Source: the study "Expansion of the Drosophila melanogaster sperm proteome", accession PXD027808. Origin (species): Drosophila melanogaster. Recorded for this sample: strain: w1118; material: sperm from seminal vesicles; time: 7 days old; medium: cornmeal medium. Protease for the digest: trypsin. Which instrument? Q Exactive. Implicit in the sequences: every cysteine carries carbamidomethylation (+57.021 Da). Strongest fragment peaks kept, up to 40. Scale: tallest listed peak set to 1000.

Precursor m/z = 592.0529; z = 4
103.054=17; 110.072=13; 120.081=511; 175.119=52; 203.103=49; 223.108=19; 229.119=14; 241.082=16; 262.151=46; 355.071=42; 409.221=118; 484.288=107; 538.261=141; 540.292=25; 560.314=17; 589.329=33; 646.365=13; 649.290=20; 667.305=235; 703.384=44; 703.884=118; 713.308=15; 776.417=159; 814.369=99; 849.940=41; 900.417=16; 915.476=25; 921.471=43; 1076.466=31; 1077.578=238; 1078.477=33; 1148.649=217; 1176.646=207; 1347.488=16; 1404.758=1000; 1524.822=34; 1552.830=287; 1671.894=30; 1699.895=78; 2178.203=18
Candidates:
1. RVIDERPPNVIDFFEEFSR	0.99
Modifications: none
Chemical formula: C107H161N29O32
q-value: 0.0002
Source protein: GH13165p (Rsph4a, Q9W1D3)
Observed mass: 2364.182 Da
Order not shown by the fragments: R1-D4, E5-N9
Fragment matches:
103.054=17 "unknown"; 110.072=13 "unknown"; 120.081=511 "b2-NH3++"; 175.119=52 "y1"; 203.103=49 "unknown"; 223.108=19 "unknown"; 229.119=14 "int ID"; 241.082=16 "unknown"; 262.151=46 "y2"; 355.071=42 "unknown"; 409.221=118 "y3"; 484.288=107 "b4"; 538.261=141 "y4"; 540.292=25 "unknown"; 560.314=17 "unknown"; 589.329=33 "unknown"; 646.365=13 "unknown"; 649.290=20 "y5-H2O"; 667.305=235 "y5"; 703.384=44 "unknown"; 703.884=118 "unknown"; 713.308=15 "unknown"; 776.417=159 "b13++"; 814.369=99 "y6"; 849.940=41 "unknown"; 900.417=16 "unknown"; 915.476=25 "unknown"; 921.471=43 "unknown"; 1076.466=31 "y8"; 1077.578=238 "b9"; 1078.477=33 "unknown"; 1148.649=217 "a10"; 1176.646=207 "b10"; 1347.488=16 "unknown"; 1404.758=1000 "b12"; 1524.822=34 "unknown"; 1552.830=287 "unknown"; 1671.894=30 "unknown"; 1699.895=78 "unknown"; 2178.203=18 "unknown"